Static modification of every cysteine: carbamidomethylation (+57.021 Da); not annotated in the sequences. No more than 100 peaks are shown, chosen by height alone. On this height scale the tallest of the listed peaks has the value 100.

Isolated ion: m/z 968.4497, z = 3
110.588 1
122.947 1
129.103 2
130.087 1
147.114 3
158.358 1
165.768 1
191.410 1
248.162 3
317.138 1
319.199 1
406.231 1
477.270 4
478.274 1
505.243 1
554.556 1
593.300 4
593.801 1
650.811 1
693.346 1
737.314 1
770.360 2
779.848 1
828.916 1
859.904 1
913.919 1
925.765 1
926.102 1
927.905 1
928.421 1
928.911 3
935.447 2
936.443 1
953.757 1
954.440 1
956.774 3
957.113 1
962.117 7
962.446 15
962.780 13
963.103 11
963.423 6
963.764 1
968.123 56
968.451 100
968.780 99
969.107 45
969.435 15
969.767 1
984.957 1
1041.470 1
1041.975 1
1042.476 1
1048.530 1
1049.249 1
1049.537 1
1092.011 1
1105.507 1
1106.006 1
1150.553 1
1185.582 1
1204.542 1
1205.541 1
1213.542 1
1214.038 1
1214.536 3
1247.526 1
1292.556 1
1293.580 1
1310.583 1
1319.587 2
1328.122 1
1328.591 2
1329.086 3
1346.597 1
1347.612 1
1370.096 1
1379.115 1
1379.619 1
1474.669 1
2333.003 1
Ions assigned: 147.114 = y1+ +K, 248.162 = y2+ +T, 319.199 = y3+ +A, 406.231 = y4+ +S, 477.270 = y5+ +A, 693.346 = y7+ +TD, 935.447 = y9+ +NQ, 1048.530 = y10+ +L, 1185.582 = y11+ +H, 593.300 = y11++, 650.811 = y12++ +D, 1150.553 = y20++, 1247.526 = b10+, 1346.597 = b11+ +V, 1474.669 = b12+ +Q, 927.905 = b15++ +QDH, 1041.470 = b17++ +LN, 1105.507 = b18++ +Q, 1213.542 = b20++ +TD, 1292.556 = b22++ +AS, 129.103 = y1-H2O+, 130.087 = y1-NH3+, 770.360 = y14-NH3++, 1328.122 = y23-NH3++, 1328.591 = b11-H2O+, 1204.542 = b20-H2O++, 1319.587 = b23-NH3++, 1370.096 = b24-NH3++, 962.117 = parent-H2O+++, 962.446 = parent-NH3+++, 317.138 = internal RC, 478.274 = y5+ 13C, 593.801 = y11++ 13C, 936.443 = y9+ 13C, 962.780 = parent-NH3+++ 13C, 1041.975 = b17++ 13C, 1042.476 = b17++ 13C2, 1049.537 = y10+ 13C, 1106.006 = b18++ 13C, 1214.038 = b20++ 13C, 1214.536 = b20++ 13C2, 1347.612 = b11+ 13C
Candidate sequences:
#1 ETNEELRCSQVQQDHLNQTDASATK selected as M+1, 90%
PTMs: only the fixed ones | Elemental formula: C115H188N38O48S | Theoretical neutral mass: 2901.3159 Da | Share of listed intensity explained: 20% | Cleavages seen: 15 of 24 | Source protein: Protein Hook homolog 1 (HOOK1, Q9UJC3) | Protein positions: 425-449

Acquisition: Species: Homo sapiens. Conditions of this sample: material: colorectal tissue, microdissected cells (FFPE); clinical group: adenoma. Digestion protease: trypsin. Fragmentation type: HCD.